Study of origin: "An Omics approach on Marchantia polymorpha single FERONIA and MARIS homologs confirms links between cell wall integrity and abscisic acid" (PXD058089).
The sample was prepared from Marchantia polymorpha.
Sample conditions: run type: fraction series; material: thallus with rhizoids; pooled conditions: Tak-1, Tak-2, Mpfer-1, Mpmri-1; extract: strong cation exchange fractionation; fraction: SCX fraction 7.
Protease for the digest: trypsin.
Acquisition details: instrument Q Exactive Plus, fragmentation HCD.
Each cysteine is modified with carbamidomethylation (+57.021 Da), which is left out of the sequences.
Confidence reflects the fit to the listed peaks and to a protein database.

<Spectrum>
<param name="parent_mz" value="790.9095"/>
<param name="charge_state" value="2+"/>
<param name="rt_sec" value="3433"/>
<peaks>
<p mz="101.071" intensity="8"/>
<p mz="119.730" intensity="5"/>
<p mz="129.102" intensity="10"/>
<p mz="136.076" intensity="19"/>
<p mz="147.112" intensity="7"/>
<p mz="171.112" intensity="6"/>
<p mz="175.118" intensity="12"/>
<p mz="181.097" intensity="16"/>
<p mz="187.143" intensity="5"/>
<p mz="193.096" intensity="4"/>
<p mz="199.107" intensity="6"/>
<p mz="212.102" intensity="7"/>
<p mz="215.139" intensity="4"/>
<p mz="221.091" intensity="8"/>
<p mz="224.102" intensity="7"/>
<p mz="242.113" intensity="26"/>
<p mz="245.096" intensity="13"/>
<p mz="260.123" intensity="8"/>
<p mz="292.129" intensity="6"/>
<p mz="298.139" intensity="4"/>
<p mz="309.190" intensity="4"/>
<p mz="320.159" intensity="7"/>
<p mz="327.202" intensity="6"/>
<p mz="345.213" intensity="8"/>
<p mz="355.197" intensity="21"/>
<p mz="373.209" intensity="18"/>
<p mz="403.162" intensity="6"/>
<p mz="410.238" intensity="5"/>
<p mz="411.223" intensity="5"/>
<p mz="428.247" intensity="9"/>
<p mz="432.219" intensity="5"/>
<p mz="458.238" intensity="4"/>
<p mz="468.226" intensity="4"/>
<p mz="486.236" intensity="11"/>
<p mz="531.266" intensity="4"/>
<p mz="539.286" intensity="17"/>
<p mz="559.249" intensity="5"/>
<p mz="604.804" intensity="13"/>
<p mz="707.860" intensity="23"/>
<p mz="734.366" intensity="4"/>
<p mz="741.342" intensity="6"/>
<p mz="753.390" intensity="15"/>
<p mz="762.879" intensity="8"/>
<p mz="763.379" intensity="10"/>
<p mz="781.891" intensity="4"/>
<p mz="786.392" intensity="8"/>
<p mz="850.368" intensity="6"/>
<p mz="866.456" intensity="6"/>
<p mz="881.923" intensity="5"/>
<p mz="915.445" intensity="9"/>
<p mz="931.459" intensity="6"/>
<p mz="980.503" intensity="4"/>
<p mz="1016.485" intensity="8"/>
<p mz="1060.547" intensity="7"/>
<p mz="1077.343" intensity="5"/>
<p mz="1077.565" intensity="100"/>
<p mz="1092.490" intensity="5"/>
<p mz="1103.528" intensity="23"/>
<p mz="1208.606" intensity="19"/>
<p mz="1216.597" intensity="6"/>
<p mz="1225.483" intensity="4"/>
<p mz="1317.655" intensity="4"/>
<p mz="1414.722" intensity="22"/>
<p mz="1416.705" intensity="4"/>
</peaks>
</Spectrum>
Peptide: GTTLMPNIGYGSNKK
ID confidence: strong
PTMs: none
Elemental formula: C68H113N19O22S
Taxon: Marchantia polymorpha
Measured neutral mass: 1579.804 Da
Order not shown by the fragments: G1-T3, P6-I8, G9-K14
Peaks accounted for:
  1077.565 y10
  242.113 b3-H2O
  355.197 b4-H2O
  1208.606 y11
  136.076 immonium Y
  373.209 b4
  539.286 y10++
  753.390 y7
  604.804 y11++
  486.236 b5-H2O
  129.102 y1-H2O
  345.213 a4
  221.091 int GY
  260.123 b3
  147.112 y1
  1060.547 y10-NH3
  212.102 int PN
  171.112 int IG
  187.143 int TL-CO
  215.139 int TL
  193.096 int GY-CO